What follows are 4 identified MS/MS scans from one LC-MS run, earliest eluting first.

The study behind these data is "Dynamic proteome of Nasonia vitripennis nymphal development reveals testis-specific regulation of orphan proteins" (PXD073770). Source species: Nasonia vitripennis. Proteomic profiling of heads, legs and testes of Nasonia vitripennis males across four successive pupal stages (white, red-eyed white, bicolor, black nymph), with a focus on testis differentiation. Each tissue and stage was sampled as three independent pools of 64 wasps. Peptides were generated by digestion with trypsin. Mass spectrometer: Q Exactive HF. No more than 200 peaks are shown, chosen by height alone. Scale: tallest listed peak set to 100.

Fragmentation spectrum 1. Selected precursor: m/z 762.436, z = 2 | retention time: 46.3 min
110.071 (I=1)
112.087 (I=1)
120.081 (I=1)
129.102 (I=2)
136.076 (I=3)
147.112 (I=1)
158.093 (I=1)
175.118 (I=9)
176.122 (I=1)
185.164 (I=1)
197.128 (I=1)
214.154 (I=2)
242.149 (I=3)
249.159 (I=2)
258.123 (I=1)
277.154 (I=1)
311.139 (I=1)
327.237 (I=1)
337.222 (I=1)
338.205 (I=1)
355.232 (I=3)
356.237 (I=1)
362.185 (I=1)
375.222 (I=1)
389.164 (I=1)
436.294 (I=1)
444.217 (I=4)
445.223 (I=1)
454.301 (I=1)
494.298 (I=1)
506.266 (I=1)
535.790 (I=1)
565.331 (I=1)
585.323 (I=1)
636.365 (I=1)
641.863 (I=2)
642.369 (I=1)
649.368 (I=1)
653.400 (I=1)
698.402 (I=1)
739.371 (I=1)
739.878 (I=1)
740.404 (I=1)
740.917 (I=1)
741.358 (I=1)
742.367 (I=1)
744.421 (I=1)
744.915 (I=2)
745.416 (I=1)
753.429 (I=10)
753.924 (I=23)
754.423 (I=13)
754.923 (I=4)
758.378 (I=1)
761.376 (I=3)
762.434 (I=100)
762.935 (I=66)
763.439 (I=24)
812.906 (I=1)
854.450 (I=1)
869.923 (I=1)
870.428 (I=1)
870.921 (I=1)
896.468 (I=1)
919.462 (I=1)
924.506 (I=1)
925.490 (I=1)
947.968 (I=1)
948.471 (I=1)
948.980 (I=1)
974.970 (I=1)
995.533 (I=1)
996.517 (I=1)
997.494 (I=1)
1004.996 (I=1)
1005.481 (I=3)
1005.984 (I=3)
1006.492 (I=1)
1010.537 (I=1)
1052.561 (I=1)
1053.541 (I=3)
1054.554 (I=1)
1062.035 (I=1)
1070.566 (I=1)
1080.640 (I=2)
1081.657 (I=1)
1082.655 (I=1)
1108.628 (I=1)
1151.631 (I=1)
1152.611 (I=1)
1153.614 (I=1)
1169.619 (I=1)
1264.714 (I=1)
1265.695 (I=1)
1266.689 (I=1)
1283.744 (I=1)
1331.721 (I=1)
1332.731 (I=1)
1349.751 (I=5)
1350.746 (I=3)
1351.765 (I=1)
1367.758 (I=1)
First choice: QLLVGAAIGTRPGDR (confidence 0.99)
Molecular formula: C65H114N22O20
Species: Nasonia vitripennis
Precursor neutral mass: 1522.857 Da
Fragment ions: y(1) at 175.118, y(4) at 444.217, y(7) at 758.378, y(11) at 1070.566, y(11)^2+ at 535.790, y(12) at 1169.619, y(12)^2+ at 585.323, y(13)^2+ at 641.863, y(14)^2+ at 698.402, b(2) at 242.149, b(3) at 355.232, b(4) at 454.301, b(7) at 653.400, b(11) at 1080.640, b(14) at 1349.751, y(1)-17 at 158.093, y(7)-17 at 741.358, y(8)-17 at 854.450, y(9)-18 at 924.506, y(9)-17 at 925.490, y(10)-18 at 995.533, y(10)-17 at 996.517, y(11)-18 at 1052.561, y(11)-17 at 1053.541, y(12)-18 at 1151.631, y(12)-17 at 1152.611, y(13)-18 at 1264.714, y(13)-17 at 1265.695, b(3)-18 at 337.222, b(3)-17 at 338.205, b(4)-18 at 436.294, b(5)-17 at 494.298, b(6)-17 at 565.331, b(7)-17 at 636.365, b(14)-18 at 1331.721, a(2) at 214.154, a(3) at 327.237, p-18^2+ at 753.429, p-17^2+ at 753.924, p^2+ at 762.434, imm. R-17 at 112.087, y(1) 13C at 176.122, b(3) 13C at 356.237, y(4) 13C at 445.223, y(13)^2+ 13C at 642.369, y(7)-17 13C at 742.367, p-17^2+ 13C at 754.423, p-17^2+ 13C2 at 754.923, p^2+ 13C at 762.935, p^2+ 13C2 at 763.439, y(12)-17 13C at 1153.614, y(13)-17 13C at 1266.689, b(14)-18 13C at 1332.731, b(14) 13C at 1350.746

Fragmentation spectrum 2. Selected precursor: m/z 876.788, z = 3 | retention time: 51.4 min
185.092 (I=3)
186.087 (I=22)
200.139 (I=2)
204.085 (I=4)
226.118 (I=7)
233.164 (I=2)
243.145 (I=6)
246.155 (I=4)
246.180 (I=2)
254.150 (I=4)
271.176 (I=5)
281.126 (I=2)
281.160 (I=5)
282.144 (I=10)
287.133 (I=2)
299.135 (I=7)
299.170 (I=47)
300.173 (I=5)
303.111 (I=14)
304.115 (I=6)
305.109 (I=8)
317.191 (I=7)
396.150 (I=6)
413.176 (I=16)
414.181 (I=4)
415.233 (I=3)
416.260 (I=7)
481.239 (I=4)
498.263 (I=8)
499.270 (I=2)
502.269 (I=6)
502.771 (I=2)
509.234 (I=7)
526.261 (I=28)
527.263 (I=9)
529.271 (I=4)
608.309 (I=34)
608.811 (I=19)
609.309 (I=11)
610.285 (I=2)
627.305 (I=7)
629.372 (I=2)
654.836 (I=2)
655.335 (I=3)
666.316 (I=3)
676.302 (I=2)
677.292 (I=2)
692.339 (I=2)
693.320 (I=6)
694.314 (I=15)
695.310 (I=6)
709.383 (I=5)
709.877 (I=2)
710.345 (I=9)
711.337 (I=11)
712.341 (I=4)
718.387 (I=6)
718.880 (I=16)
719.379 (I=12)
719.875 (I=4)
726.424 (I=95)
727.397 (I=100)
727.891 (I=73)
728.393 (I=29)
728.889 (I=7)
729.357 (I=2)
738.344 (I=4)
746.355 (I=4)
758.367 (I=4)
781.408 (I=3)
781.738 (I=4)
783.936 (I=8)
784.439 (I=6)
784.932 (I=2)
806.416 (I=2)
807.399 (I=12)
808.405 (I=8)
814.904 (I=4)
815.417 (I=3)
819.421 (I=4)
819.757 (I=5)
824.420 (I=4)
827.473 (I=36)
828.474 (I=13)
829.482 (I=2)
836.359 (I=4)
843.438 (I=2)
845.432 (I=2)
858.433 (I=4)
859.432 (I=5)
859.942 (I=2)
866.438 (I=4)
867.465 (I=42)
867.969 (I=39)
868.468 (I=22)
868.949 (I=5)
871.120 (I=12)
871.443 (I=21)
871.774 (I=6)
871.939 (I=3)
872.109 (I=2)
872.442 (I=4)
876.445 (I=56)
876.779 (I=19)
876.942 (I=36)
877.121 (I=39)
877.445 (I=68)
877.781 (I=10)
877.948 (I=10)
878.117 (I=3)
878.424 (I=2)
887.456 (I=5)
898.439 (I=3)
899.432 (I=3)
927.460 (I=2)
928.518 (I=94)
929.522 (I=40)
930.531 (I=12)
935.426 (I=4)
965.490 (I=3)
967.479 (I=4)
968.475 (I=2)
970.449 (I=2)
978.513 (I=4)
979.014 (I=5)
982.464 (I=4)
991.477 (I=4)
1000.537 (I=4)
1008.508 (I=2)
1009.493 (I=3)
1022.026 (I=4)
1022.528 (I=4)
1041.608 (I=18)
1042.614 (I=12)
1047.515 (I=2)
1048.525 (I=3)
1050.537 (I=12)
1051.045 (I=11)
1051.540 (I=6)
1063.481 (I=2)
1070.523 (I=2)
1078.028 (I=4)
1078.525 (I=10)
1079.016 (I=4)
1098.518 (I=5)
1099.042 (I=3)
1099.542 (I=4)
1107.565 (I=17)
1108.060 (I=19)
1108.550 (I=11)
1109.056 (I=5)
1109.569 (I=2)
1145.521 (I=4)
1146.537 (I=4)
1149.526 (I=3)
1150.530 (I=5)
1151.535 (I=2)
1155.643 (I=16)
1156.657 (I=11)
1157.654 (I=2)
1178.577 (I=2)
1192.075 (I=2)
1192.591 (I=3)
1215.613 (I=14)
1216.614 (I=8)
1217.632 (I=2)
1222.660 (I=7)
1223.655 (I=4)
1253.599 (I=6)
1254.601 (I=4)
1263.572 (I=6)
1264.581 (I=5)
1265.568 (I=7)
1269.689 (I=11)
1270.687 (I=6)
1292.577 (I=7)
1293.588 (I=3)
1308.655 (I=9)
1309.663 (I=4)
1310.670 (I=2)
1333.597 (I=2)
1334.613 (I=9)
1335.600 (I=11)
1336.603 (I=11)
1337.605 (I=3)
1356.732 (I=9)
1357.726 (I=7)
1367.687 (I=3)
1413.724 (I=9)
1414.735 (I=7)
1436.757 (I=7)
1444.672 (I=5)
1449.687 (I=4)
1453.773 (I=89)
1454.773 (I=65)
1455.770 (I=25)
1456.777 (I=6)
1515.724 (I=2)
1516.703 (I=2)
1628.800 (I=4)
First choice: TANKNGSTIILANDPDADRLAC(+57.02)AVK (confidence 0.90)
Molecular formula: C109H186N34O39S
Species: Nasonia vitripennis
Precursor neutral mass: 2627.342 Da
Fragment ions: y(2) at 246.180, y(9)^2+ at 502.269, y(11) at 1215.613, y(11)^2+ at 608.309, y(13) at 1444.672, y(14) at 1515.724, y(14)^2+ at 758.367, y(15) at 1628.800, y(15)^2+ at 814.904, y(16)^2+ at 871.443, y(18)^2+ at 978.513, y(19)^2+ at 1022.026, y(20)^2+ at 1050.537, y(21)^2+ at 1107.565, y(22)^3+ at 781.408, y(23)^3+ at 819.421, b(3) at 287.133, b(4) at 415.233, b(5) at 529.271, b(9) at 887.456, b(10) at 1000.537, b(14) at 1413.724, b(23)^2+ at 1192.075, y(21)-17^2+ at 1099.042, p^3+ at 876.779, y(9)^2+ 13C at 502.771, y(11)^2+ 13C at 608.811, y(11)^2+ 13C2 at 609.309, y(22)^3+ 13C at 781.738, y(23)^3+ 13C at 819.757, y(16)^2+ 13C at 871.939, y(16)^2+ 13C2 at 872.442, p^3+ 13C at 877.121, y(18)^2+ 13C at 979.014, y(19)^2+ 13C at 1022.528, y(20)^2+ 13C at 1051.045, y(20)^2+ 13C2 at 1051.540, y(21)-17^2+ 13C at 1099.542, y(21)^2+ 13C at 1108.060, y(11) 13C at 1216.614, b(14) 13C at 1414.735
Probable co-eluting peptide: QGIPSNNITTPGGVVAAR, charge 2, m/z 876.47; its peaks: b(2) at 186.087, y(2) at 246.155, b(3) at 299.170, y(3) at 317.191, y(4) at 416.260, y(7) at 629.372, b(7) at 711.337, y(8) at 726.424, b(8) at 824.420, y(9) at 827.473, y(10) at 928.518, y(11) at 1041.608, y(12) at 1155.643, y(13) at 1269.689, y(15) at 1453.773

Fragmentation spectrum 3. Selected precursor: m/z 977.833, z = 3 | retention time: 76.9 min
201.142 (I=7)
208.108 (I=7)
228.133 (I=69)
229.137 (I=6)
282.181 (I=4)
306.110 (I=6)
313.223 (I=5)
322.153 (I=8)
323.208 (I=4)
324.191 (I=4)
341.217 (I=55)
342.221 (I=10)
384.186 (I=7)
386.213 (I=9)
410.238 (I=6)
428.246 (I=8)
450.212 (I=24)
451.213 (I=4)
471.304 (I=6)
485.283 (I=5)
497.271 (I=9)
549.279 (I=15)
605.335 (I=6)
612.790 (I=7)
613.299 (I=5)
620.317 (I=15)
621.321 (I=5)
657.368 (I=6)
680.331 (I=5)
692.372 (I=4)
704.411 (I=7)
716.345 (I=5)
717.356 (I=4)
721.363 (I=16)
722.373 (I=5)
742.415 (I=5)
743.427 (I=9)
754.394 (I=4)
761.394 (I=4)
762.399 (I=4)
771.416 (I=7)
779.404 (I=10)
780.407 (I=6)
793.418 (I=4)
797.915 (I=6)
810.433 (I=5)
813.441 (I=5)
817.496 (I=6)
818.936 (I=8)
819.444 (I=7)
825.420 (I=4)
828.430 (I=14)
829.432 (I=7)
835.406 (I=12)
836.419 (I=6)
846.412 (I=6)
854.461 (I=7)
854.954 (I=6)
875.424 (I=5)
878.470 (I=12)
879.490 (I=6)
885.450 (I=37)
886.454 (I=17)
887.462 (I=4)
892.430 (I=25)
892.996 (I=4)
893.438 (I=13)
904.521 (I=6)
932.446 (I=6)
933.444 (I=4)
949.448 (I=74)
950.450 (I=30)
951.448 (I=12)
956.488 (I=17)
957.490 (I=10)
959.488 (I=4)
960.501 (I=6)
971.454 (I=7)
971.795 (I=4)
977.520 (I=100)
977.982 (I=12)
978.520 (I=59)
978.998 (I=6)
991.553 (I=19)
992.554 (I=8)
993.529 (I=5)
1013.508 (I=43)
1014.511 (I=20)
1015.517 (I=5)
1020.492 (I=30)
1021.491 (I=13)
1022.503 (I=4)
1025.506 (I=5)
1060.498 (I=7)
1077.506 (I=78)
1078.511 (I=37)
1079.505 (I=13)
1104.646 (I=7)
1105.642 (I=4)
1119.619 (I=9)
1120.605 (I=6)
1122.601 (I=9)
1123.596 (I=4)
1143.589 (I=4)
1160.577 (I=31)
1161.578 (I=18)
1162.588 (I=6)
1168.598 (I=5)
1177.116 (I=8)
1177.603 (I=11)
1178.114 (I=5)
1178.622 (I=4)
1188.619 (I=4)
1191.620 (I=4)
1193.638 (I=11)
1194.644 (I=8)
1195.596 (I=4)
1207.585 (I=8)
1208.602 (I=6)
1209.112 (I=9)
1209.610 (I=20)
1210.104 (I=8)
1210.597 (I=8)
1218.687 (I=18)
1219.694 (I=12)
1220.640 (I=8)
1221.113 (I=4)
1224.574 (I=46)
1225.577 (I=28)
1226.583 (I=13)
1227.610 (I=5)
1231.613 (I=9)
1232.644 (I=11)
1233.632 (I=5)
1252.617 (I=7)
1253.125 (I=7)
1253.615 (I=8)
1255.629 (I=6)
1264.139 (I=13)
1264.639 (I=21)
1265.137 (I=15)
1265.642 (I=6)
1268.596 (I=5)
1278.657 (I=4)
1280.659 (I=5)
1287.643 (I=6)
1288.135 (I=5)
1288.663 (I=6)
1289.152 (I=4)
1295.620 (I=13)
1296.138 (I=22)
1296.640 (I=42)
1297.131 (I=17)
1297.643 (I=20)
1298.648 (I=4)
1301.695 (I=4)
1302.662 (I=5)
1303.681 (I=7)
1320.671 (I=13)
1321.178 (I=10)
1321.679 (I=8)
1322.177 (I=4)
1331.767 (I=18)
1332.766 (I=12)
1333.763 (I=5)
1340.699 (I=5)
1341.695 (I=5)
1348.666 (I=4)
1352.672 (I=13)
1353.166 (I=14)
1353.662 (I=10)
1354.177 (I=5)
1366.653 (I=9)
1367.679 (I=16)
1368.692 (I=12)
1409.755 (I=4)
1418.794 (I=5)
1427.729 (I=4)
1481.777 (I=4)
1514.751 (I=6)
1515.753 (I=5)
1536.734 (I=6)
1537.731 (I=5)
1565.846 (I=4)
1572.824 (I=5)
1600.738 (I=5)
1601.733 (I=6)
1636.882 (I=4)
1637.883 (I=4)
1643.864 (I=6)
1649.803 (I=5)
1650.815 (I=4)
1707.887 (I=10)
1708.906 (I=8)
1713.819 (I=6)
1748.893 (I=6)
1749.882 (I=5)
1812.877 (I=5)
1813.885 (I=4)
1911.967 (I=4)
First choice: NLISSPLSAHVVLSM(+15.99)AAFGAGGNTAVQM(+15.99)R (confidence 0.99)
Molecular formula: C125H207N37O40S2
Precursor neutral mass: 2930.477 Da
Fragment ions: y(2) at 322.153, y(3) at 450.212, y(4) at 549.279, y(5) at 620.317, y(6) at 721.363, y(7) at 835.406, y(8) at 892.430, y(9) at 949.448, y(10) at 1020.492, y(11) at 1077.506, y(12) at 1224.574, y(12)^2+ at 612.790, y(13) at 1295.620, y(14) at 1366.653, y(17) at 1713.819, y(18) at 1812.877, y(23)^2+ at 1160.577, y(25)^2+ at 1252.617, y(26)^2+ at 1296.138, y(27)^2+ at 1352.672, b(2) at 228.133, b(3) at 341.217, b(4) at 428.246, b(11) at 1119.619, b(12) at 1218.687, b(13) at 1331.767, b(14) at 1418.794, b(15) at 1565.846, b(16) at 1636.882, b(16)^2+ at 818.936, b(17) at 1707.887, b(17)^2+ at 854.461, b(19)^2+ at 956.488, y(3)-64 at 386.213, y(4)-64 at 485.283, y(6)-64 at 657.368, y(8)-64 at 828.430, y(9)-64 at 885.450, y(11)-64 at 1013.508, y(13)-64 at 1231.613, y(17)-64 at 1649.803, y(26)-64^2+ at 1264.139, y(27)-64^2+ at 1320.671, b(3)-18 at 323.208, b(3)-17 at 324.191, b(4)-18 at 410.238, b(5)-18 at 497.271, b(16)-17^2+ at 810.433, b(26)-18^2+ at 1232.644, a(3) at 313.223, internal-SM(+15.99)A at 306.110, internal-PLSAHV at 605.335, b(2) 13C at 229.137, b(3) 13C at 342.221, y(3) 13C at 451.213, y(5) 13C at 621.321, b(16)^2+ 13C at 819.444, y(8)-64 13C at 829.432, y(9)-64 13C at 886.454, y(9)-64 13C2 at 887.462, y(8) 13C at 893.438, y(9) 13C at 950.450, y(9) 13C2 at 951.448, y(11)-64 13C at 1014.511, y(11)-64 13C2 at 1015.517, y(10) 13C at 1021.491, y(10) 13C2 at 1022.503, y(11) 13C at 1078.511, y(11) 13C2 at 1079.505, b(12) 13C at 1219.694, y(12) 13C at 1225.577, y(12) 13C2 at 1226.583, y(25)^2+ 13C at 1253.125, y(26)-64^2+ 13C at 1264.639, y(26)-64^2+ 13C2 at 1265.137, y(26)-64^2+ 13C3 at 1265.642, y(26)^2+ 13C at 1296.640, y(26)^2+ 13C2 at 1297.131, y(26)^2+ 13C3 at 1297.643, y(27)-64^2+ 13C at 1321.178, y(27)-64^2+ 13C2 at 1321.679, y(27)-64^2+ 13C3 at 1322.177, b(13) 13C at 1332.766, b(13) 13C2 at 1333.763, y(27)^2+ 13C at 1353.166, y(27)^2+ 13C2 at 1353.662, b(16) 13C at 1637.883, y(17)-64 13C at 1650.815, y(18) 13C at 1813.885

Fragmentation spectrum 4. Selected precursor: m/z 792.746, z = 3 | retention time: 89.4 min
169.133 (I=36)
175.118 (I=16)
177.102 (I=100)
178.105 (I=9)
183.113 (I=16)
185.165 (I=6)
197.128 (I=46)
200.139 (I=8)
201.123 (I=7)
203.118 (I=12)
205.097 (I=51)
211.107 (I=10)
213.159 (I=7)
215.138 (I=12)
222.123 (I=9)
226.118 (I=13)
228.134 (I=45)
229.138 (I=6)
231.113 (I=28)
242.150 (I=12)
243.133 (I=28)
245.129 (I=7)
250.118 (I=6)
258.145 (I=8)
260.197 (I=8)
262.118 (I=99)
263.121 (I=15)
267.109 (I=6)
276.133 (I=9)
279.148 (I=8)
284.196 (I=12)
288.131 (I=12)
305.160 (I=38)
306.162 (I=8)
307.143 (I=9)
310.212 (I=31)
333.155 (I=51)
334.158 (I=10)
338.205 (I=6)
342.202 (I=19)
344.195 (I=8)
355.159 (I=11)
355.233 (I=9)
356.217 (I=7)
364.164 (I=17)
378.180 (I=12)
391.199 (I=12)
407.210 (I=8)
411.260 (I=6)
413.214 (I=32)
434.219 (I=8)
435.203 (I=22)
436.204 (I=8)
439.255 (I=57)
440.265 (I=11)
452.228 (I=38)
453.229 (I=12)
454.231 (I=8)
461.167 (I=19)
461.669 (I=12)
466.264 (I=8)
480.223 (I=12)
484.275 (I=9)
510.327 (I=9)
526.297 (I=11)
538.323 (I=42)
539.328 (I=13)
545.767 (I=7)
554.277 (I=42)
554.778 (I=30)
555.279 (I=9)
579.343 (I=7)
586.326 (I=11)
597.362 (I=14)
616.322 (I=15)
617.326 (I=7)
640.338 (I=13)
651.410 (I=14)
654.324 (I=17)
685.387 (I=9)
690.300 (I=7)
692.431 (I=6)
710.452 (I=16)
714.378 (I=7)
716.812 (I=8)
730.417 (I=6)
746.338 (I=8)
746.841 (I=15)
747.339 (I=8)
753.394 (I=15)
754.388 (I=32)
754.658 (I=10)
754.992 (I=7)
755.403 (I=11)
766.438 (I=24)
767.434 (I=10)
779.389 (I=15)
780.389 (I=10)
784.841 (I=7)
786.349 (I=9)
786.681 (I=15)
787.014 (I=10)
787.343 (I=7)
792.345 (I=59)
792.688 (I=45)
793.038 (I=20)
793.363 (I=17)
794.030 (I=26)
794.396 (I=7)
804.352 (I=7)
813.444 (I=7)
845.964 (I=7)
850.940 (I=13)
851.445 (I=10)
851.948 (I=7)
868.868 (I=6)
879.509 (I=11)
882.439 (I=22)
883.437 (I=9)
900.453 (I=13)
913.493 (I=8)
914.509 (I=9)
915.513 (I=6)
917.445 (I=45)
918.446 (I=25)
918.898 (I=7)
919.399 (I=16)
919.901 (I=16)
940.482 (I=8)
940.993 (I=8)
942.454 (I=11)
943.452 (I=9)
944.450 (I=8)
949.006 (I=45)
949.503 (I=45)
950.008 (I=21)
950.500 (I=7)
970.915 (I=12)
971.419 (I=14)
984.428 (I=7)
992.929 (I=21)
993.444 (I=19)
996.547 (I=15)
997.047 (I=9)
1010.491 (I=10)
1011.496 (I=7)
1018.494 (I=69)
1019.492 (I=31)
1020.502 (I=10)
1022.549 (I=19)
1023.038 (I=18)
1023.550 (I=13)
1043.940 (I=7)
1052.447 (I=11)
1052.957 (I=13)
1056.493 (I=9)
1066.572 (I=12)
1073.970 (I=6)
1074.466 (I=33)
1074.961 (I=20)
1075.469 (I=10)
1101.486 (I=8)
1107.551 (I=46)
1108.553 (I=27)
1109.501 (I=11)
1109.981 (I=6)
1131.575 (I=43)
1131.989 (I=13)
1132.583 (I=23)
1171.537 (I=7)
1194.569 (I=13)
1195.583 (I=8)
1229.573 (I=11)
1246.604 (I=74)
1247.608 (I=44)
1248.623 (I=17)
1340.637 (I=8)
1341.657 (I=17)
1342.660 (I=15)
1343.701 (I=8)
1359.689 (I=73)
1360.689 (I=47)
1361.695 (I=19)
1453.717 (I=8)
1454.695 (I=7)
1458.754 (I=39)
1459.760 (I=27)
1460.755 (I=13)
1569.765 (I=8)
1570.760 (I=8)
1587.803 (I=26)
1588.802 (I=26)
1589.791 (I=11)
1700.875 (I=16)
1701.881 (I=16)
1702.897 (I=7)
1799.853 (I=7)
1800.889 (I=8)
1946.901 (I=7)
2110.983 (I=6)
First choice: GFGAFPVLEVLDLTYNNLHEK (confidence 0.99)
Molecular formula: C111H166N26O32
Species: Nasonia vitripennis
Precursor neutral mass: 2375.216 Da
Fragment ions: y(3) at 413.214, y(4) at 526.297, y(5) at 640.338, y(6) at 754.388, y(7) at 917.445, y(8) at 1018.494, y(9) at 1131.575, y(10) at 1246.604, y(11) at 1359.689, y(12) at 1458.754, y(13) at 1587.803, y(13)^2+ at 794.396, y(14) at 1700.875, y(14)^2+ at 850.940, y(16)^2+ at 949.006, y(17)^2+ at 1022.549, b(2) at 205.097, b(3) at 262.118, b(4) at 333.155, b(5) at 480.223, y(2)-18 at 258.145, y(10)-17 at 1229.573, b(9)-18 at 900.453, a(2) at 177.102, a(4) at 305.160, a(5) at 452.228, internal-PV-28 at 169.133, internal-VL-28 at 185.165, internal-PV at 197.128, internal-NL-28 at 200.139, internal-VL at 213.159, internal-LT at 215.138, internal-NL at 228.134, internal-LE at 243.133, internal-FP at 245.129, internal-HE at 267.109, internal-FGA at 276.133, internal-PVL at 310.212, internal-VLE at 342.202, internal-FPV at 344.195, internal-PVLE at 439.255, internal-PVLEV at 538.323, internal-PVLEVL at 651.410, a(2) 13C at 178.105, internal-NL 13C at 229.138, b(3) 13C at 263.121, a(4) 13C at 306.162, b(4) 13C at 334.158, a(5) 13C at 453.229, internal-PVLEV 13C at 539.328, y(14)^2+ 13C at 851.445, y(14)^2+ 13C2 at 851.948, y(7) 13C at 918.446, y(16)^2+ 13C at 949.503, y(16)^2+ 13C2 at 950.008, y(8) 13C at 1019.492, y(8) 13C2 at 1020.502, y(9) 13C at 1132.583, y(10) 13C at 1247.608, y(10) 13C2 at 1248.623, y(11) 13C at 1360.689, y(11) 13C2 at 1361.695, y(12) 13C at 1459.760, y(12) 13C2 at 1460.755, y(13) 13C at 1588.802, y(14) 13C at 1701.881, y(14) 13C2 at 1702.897